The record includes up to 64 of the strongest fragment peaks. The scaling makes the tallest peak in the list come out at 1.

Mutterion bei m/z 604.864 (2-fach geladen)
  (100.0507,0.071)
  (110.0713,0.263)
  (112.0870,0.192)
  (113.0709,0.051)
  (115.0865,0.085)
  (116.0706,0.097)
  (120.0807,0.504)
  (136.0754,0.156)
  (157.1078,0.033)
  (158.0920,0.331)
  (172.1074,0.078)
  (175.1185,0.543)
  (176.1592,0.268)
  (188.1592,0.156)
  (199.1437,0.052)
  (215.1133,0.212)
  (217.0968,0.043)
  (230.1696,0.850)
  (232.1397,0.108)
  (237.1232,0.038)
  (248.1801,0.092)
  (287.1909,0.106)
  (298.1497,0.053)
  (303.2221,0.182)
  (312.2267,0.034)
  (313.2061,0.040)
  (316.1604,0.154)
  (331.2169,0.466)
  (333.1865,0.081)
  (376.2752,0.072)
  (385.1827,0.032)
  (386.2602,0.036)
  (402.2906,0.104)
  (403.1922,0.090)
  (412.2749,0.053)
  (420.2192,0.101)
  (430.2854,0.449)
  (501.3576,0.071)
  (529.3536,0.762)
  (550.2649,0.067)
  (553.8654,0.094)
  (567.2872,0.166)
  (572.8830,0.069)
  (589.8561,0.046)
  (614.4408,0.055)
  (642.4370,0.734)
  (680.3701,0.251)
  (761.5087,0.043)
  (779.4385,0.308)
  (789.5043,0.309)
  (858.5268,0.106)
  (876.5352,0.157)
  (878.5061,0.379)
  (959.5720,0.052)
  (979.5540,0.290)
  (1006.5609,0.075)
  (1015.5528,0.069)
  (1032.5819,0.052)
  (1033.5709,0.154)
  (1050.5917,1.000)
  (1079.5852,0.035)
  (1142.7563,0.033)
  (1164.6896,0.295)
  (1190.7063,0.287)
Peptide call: (+229.16)-TVVIFSTGR (confidence 0.99)
Modified residues: a TMT 6/10/11-plex tag on the N-terminus; Chemical formula: C52[13C]4H94N13[15N]O15; Calculated mass: 1207.7128 Da; Share of listed intensity explained: 65%; Backbone bonds with an ion: 8 of 8; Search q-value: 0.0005
Interpreted peaks:
230.1696: whole tag
529.3536: b3
642.4370: b4
175.1185: y1
120.0807: imm F
331.2169: b1
430.2854: b2
878.5061: y8
158.0920: y1-17
789.5043: b5
779.4385: y7
680.3701: y6
215.1133: y2-17
112.0870: imm R-17
303.2221: a1
567.2872: y5
876.5352: b6
316.1604: y3-17
232.1397: y2
858.5268: b6-18
402.2906: a2
420.2192: y4
403.1922: y4-17
333.1865: y3
501.3576: a3
550.2649: y5-17
614.4408: a4
412.2749: b2-18
199.1437: int. VV
959.5720: b7-18
761.5087: a5
312.2267: int. VVI
157.1078: y1-18

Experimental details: The sample material stems from Nematostella vectensis. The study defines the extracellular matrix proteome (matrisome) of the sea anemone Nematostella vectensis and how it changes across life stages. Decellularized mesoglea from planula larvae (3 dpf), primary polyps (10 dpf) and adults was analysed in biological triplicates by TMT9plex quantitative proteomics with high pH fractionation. Sample details: material: decellularized mesoglea (extracellular matrix). The peptides result from digestion with trypsin. For these measurements the instrument was Q Exactive.